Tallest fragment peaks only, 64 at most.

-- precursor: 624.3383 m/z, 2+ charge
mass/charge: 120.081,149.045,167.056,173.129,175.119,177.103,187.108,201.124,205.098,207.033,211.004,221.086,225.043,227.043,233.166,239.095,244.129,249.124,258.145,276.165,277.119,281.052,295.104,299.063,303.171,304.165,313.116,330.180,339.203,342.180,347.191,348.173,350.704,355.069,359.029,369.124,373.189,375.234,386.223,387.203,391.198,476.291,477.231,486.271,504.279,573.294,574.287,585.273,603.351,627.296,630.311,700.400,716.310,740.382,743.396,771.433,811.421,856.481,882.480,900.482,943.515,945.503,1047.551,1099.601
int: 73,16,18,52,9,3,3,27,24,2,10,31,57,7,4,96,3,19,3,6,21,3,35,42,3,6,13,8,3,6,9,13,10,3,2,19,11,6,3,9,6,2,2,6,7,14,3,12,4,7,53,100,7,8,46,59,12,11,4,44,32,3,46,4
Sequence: SLFEAPVETVR [near certain, 99%]
Modified residues: none
Formula: C56H90N14O18
Calculated monoisotopic mass: 1246.6558 Da
Bond coverage: 8 of 10
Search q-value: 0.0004
From protein: tRNA (guanine-N(7)-)-methyltransferase (trmB, Q57AA4)
Organism: Brucella abortus
Residues the ladder does not order: S1-L2, T9-V10
Fragment annotation:
120.08  immonium F
173.13  a2
175.12  y1
201.12  b2
330.18  b3-H2O
350.70  y6++
375.23  y3
386.22  y7++
477.23  b4
486.27  y4-H2O
504.28  y4
603.35  y5
700.40  y6
771.43  y7
900.48  y8
1047.55  y9

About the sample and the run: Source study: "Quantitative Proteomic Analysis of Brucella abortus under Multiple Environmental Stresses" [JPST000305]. Source organism: Brucella abortus. Protease: trypsin. Measured on Q Exactive.